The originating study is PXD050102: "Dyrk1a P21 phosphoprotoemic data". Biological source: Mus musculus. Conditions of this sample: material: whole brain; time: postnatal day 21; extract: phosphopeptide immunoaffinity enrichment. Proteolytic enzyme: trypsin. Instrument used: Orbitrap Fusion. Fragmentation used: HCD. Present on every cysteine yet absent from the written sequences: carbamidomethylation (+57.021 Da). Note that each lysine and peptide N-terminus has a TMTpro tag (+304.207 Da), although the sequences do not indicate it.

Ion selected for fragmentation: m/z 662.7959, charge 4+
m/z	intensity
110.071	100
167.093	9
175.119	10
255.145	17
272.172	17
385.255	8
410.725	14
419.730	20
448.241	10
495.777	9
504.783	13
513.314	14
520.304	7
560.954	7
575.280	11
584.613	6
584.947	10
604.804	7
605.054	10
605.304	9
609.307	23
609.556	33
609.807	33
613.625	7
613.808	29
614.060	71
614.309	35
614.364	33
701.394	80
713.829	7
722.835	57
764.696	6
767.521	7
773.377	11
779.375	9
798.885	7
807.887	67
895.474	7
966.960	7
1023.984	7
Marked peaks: y1+ +R 175.119 | y2+ +P 272.172 | y3+ +I 385.255 | y4+ +Q 513.314 | y5+ +T 614.364 | y6+ +S 701.394 | y7++ +H 419.730 | y8+ +G 895.474 | y8++ 448.241 | y9++ +L 504.783 | b2+ +TN 520.304 | y2-NH3+ 255.145 | y7-H2O++ 410.725 | y9-H2O++ 495.777 | immonium H 110.071
Plausible peptides:
1) TNS[Phospho]SDSERS[Phospho]PDLGHSTQIPR (prob. 0.35)
2) TNSS[Phospho]DSERS[Phospho]PDLGHSTQIPR (prob. 0.20)
3) TNSSDS[Phospho]ERS[Phospho]PDLGHSTQIPR (prob. 0.15)
4) TNS[Phospho]SDS[Phospho]ERSPDLGHSTQIPR (prob. 0.10)